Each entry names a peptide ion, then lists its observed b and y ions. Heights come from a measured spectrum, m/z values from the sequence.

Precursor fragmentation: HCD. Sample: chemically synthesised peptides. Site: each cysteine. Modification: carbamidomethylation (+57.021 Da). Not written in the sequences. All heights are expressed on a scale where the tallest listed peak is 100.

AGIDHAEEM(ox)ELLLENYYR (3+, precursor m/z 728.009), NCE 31
```
129.07 = 4 (b2)
175.12 = 17 (y1)
242.15 = 5 (b3)
283.14 = 4 (b6(2+))
338.18 = 11 (y2)
357.18 = 7 (b4)
485.70 = 33 (b9(2+))
494.24 = 4 (b5)
501.25 = 11 (y3)
550.22 = 62 (b10(2+))
565.27 = 14 (b6)
606.76 = 23 (b11(2+))
615.29 = 39 (y4)
694.32 = 11 (b7)
719.85 = 15 (b13(2+))
744.33 = 71 (y5)
823.36 = 22 (b8)
857.42 = 100 (y6)
970.50 = 67 (y7)
1083.58 = 9 (y8)
1099.44 = 51 (b10)
1212.52 = 29 (b11)
1325.60 = 8 (b12)
```

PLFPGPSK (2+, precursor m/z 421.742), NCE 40
```
147.11 = 24 (y1)
211.14 = 61 (b2)
234.14 = 19 (y2)
243.14 = 6 (y5(2+))
331.20 = 61 (y3)
358.21 = 6 (b3)
388.22 = 57 (y4)
455.27 = 1 (b4)
485.27 = 100 (y5)
512.29 = 6 (b5)
632.34 = 22 (y6)
745.42 = 3 (y7)
```

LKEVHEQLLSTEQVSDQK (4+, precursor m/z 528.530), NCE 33
```
147.11 = 19 (y1)
239.12 = 2 (y4(2+))
242.19 = 5 (b2)
275.17 = 36 (y2)
390.20 = 13 (y3)
432.73 = 19 (b7(2+))
470.30 = 3 (b4)
477.23 = 100 (y4)
489.27 = 59 (b8(2+))
545.82 = 41 (b9(2+))
576.30 = 57 (y5)
589.33 = 15 (b10(2+))
607.36 = 9 (b5)
639.86 = 9 (b11(2+))
704.36 = 31 (y6)
704.38 = 31 (b12(2+))
768.41 = 4 (b13(2+))
833.40 = 3 (y7)
864.46 = 15 (b7)
977.54 = 22 (b8)
1090.63 = 17 (b9)
```

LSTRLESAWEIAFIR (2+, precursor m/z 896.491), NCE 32
```
175.12 = 100 (y1)
288.20 = 5 (y2)
435.27 = 7 (y3)
458.27 = 27 (b4)
506.31 = 23 (y4)
587.30 = 42 (b10(2+))
619.39 = 57 (y5)
643.84 = 8 (b11(2+))
679.36 = 16 (b12(2+))
700.40 = 46 (b6)
748.44 = 9 (y6)
796.43 = 7 (y13(2+))
839.95 = 7 (y14(2+))
858.47 = 24 (b8)
934.51 = 35 (y7)
1005.55 = 27 (y8)
1044.55 = 9 (b9)
1092.58 = 70 (y9)
1173.59 = 56 (b10)
1221.63 = 31 (y10)
1286.67 = 10 (b11)
1334.71 = 28 (y11)
1357.71 = 22 (b12)
1504.78 = 10 (b13)
```

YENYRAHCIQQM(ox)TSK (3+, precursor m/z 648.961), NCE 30
```
147.11 = 37 (y1)
234.14 = 18 (y2)
293.11 = 22 (b2)
467.71 = 21 (b7(2+))
547.73 = 55 (b8(2+))
668.30 = 25 (b10(2+))
688.33 = 16 (y11(2+))
732.33 = 26 (b11(2+))
738.35 = 35 (y6)
769.86 = 14 (y12(2+))
797.36 = 15 (b6)
826.89 = 100 (y13(2+))
851.43 = 22 (y7)
891.41 = 45 (y14(2+))
934.42 = 40 (b7)
1011.46 = 19 (y8)
```

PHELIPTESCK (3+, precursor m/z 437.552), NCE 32
```
147.11 = 22 (y1)
235.12 = 63 (b2)
307.14 = 20 (y2)
361.16 = 60 (y6(2+))
364.16 = 68 (b3)
394.18 = 30 (y3)
459.24 = 5 (b8(2+))
477.25 = 100 (b4)
523.22 = 23 (y4)
590.33 = 23 (b5)
624.27 = 47 (y5)
721.32 = 54 (y6)
```

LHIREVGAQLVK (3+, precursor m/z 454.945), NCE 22
```
147.11 = 14 (y1)
244.17 = 2 (y4(2+))
246.18 = 4 (y2)
251.15 = 33 (b2)
260.67 = 2 (b4(2+))
279.68 = 1 (y5(2+))
308.19 = 1 (y6(2+))
325.19 = 4 (b5(2+))
357.73 = 1 (y7(2+))
359.27 = 1 (y3)
364.23 = 3 (b3)
374.73 = 11 (b6(2+))
403.24 = 2 (b7(2+))
438.76 = 2 (b8(2+))
487.32 = 1 (y4)
500.30 = 9 (y9(2+))
502.79 = 34 (b9(2+))
556.84 = 100 (y10(2+))
558.36 = 1 (y5)
559.33 = 22 (b10(2+))
608.86 = 5 (b11(2+))
615.38 = 8 (y6)
625.37 = 23 (y11(2+))
649.38 = 1 (b5)
714.45 = 1 (y7)
748.45 = 1 (b6)
843.49 = 1 (y8)
876.51 = 1 (b8)
1004.56 = 2 (b9)
1117.65 = 1 (b10)
```

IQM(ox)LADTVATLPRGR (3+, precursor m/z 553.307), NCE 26
```
175.12 = 1 (y1)
242.15 = 26 (b2)
243.15 = 3 (y4(2+))
350.22 = 1 (y6(2+))
385.74 = 1 (y7(2+))
389.19 = 7 (b3)
435.27 = 2 (y8(2+))
485.29 = 1 (y4)
485.79 = 10 (y9(2+))
502.27 = 2 (b4)
543.31 = 16 (y10(2+))
573.31 = 1 (b5)
578.83 = 33 (y11(2+))
598.38 = 1 (y5)
635.37 = 41 (y12(2+))
699.43 = 1 (y6)
708.89 = 100 (y13(2+))
772.91 = 7 (y14(2+))
```

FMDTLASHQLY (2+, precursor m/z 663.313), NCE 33
```
182.08 = 81 (y1)
279.12 = 61 (b2)
295.17 = 13 (y2)
394.14 = 51 (b3)
423.22 = 12 (y3)
495.19 = 23 (b4)
516.23 = 8 (b9(2+))
560.28 = 56 (y4)
572.78 = 4 (b10(2+))
608.27 = 9 (b5)
647.31 = 46 (y5)
718.35 = 56 (y6)
831.44 = 33 (y7)
903.40 = 14 (b8)
932.48 = 34 (y8)
1031.46 = 35 (b9)
1047.51 = 100 (y9)
1144.55 = 11 (b10)
1178.55 = 20 (y10)
```

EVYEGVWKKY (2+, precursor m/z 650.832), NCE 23
```
182.08 = 13 (y1)
229.12 = 40 (b2)
310.18 = 37 (y2)
390.72 = 3 (y6(2+))
392.18 = 12 (b3)
438.27 = 15 (y3)
455.25 = 6 (y7(2+))
521.22 = 12 (b4)
536.78 = 100 (y8(2+))
578.25 = 9 (b5)
586.31 = 23 (y9(2+))
624.35 = 30 (y4)
677.31 = 17 (b6)
723.42 = 7 (y5)
780.44 = 49 (y6)
863.39 = 10 (b7)
909.48 = 33 (y7)
991.49 = 8 (b8)
1072.55 = 66 (y8)
1119.58 = 8 (b9)
```

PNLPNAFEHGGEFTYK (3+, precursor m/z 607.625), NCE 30
```
147.11 = 14 (y1)
212.10 = 82 (b2)
310.18 = 8 (y2)
325.19 = 29 (b3)
411.22 = 3 (y3)
469.72 = 10 (y8(2+))
536.28 = 2 (b5)
558.29 = 4 (y4)
643.30 = 6 (y11(2+))
700.32 = 13 (y12(2+))
744.36 = 3 (y6)
748.84 = 100 (y13(2+))
801.38 = 14 (y7)
805.39 = 23 (y14(2+))
862.41 = 10 (y15(2+))
883.43 = 2 (b8)
938.44 = 10 (y8)
1067.48 = 4 (y9)
1214.55 = 4 (y10)
1399.63 = 3 (y12)
1496.68 = 2 (y13)
```

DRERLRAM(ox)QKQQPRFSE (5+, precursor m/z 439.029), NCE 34
```
148.06 = 100 (y1)
235.09 = 20 (y2)
272.14 = 2 (b2)
276.16 = 5 (b6(3+))
279.14 = 9 (b4(2+))
299.84 = 1 (b7(3+))
318.16 = 9 (y5(2+))
335.69 = 16 (b5(2+))
348.85 = 4 (b8(3+))
391.54 = 35 (b9(3+))
401.18 = 2 (b3)
413.74 = 2 (b6(2+))
434.23 = 61 (b10(3+))
476.92 = 60 (b11(3+))
510.27 = 6 (y8(2+))
519.61 = 8 (b12(3+))
522.77 = 5 (b8(2+))
538.26 = 11 (y4)
551.96 = 4 (b13(3+))
586.80 = 7 (b9(2+))
635.31 = 83 (y5)
650.85 = 2 (b10(2+))
763.37 = 6 (y6)
```